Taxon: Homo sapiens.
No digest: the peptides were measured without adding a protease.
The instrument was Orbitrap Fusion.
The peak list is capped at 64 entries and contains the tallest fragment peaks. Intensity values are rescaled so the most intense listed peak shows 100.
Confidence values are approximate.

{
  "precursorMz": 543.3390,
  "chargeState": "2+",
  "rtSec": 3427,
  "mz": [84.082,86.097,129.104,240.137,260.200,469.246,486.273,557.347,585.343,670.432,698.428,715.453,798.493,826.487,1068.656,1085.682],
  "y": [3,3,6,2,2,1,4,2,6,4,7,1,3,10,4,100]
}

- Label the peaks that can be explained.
  - 1085.682: precursor
- 826.487: b7
- 698.428: b6
- 585.343: b5
- 486.273: b4
- 670.432: a6
- 798.493: a7
- 86.097: imm(L/I)
- 84.082: imm(K-NH3)
- 260.200: y2
- 557.347: a5
- 469.246: b4-NH3

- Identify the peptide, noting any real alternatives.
  RISEVLQKL
Estimated probability: 0.98

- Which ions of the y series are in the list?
  y2.

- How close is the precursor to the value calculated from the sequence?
  Referenced to the computed m/z of 543.3375, the error is +2.8 ppm.